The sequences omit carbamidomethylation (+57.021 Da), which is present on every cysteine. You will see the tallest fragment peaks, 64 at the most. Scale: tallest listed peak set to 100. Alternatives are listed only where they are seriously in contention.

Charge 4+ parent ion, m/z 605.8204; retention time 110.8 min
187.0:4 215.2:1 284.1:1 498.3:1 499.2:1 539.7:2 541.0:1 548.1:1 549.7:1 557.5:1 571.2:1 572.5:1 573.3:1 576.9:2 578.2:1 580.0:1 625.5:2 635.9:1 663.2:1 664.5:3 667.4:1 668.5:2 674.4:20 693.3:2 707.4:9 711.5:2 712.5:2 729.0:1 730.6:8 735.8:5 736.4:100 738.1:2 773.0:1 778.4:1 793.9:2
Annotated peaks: 187.0 a(2); 664.5 y(12)^2; 674.4 y(17)^3; 707.4 y(18)^3; 736.4 y(19)^3
Candidates, best first: {"DVSVFRMEETLQEGVKNIARV": 0.90}
Molecular formula: C104H174N30O34S; Monoisotopic mass: 2419.2529 Da; Precursor error: -0.2 ppm; Intensity explained: 72%; Cleavages seen: 4 of 20; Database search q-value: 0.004; Source protein: Probable succinate dehydrogenase [ubiquinone] flavoprotein subunit, mitochondrial (sdh1, Q9UTJ7); Protein's organism: Schizosaccharomyces pombe; Observed mass: 2419.252 Da; Residues whose order the peaks leave open: D1-V2, F5-E9, T10-V21

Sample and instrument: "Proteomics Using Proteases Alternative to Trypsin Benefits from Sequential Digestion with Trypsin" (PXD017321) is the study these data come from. Organism of origin: Schizosaccharomyces pombe OY26. Recorded for this sample: strain: oy26; material: whole cell lysate; extract: in-gel digest with AspN. Digested with Asp-N. Fragmentation by CID; spectra measured on LTQ Orbitrap Elite. Fragment masses are of low resolution, good to about 0.5 m/z.